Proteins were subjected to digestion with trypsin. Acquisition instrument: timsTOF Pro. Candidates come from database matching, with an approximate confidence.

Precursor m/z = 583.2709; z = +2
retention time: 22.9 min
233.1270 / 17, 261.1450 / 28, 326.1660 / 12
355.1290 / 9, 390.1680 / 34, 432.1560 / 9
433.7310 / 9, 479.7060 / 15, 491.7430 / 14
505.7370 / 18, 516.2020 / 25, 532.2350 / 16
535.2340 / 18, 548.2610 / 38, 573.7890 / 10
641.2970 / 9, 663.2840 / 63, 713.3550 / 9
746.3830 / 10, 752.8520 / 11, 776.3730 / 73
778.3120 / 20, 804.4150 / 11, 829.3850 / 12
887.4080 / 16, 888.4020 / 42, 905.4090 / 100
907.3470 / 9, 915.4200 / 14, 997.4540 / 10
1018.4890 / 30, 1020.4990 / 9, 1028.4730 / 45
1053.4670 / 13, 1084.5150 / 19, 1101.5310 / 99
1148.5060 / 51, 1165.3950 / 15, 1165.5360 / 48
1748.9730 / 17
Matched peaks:
y5+	548.2610
y6+	663.2840
y7+	776.3730
y9+	1018.4890
b3+	390.1680
b8+	905.4090
y8-H2O+	887.4080
y8-NH3+	888.4020
b3-CH4SO+	326.1660
a2+	233.1270
prec+	1165.5360
Best match: M[Oxidation]LELDGTENK
Probability: 0.65
Other contenders: M[Oxidation]IELDGTENK, 0.30
These differ only by I and L, which have the same mass.
Precursor neutral mass: 1164.527 Da